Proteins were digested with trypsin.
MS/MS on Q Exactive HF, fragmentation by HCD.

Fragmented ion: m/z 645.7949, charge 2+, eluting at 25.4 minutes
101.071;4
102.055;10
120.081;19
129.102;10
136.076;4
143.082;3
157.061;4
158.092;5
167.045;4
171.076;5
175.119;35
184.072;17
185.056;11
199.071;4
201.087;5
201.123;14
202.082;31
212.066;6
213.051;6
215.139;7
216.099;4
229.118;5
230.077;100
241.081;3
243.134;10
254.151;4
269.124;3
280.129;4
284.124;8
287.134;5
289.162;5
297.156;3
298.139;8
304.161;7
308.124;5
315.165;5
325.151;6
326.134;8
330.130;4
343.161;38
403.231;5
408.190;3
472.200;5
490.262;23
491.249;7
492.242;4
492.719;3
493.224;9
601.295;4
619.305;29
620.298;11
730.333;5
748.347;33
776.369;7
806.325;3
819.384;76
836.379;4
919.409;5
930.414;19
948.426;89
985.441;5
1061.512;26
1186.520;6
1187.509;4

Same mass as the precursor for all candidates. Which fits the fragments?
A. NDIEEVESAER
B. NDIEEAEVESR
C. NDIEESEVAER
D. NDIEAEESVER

D, i.e. NDIEAEESVER. b and y ions that find a matching peak: 8 for A, 9 for B, 8 for C and 12 for D.

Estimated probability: 99%
Annotation:
m/z 175.119: y1
m/z 304.161: y2
m/z 403.231: y3
m/z 490.262: y4
m/z 619.305: y5
m/z 748.347: y6
m/z 819.384: y7
m/z 948.426: y8
m/z 1061.512: y9
m/z 230.077: b2
m/z 343.161: b3
m/z 472.200: b4
m/z 158.092: y1-NH3
m/z 287.134: y2-NH3
m/z 601.295: y5-H2O
m/z 730.333: y6-H2O
m/z 930.414: y8-H2O
m/z 212.066: b2-H2O
m/z 213.051: b2-NH3
m/z 325.151: b3-H2O
m/z 326.134: b3-NH3
m/z 202.082: a2
m/z 315.165: a3
m/z 201.087: int(EA)
m/z 201.123: int(DI-CO)
m/z 215.139: int(IE-CO)
m/z 229.118: int(DI)
m/z 243.134: int(IE)
m/z 330.130: int(EAE)
m/z 102.055: Imm-E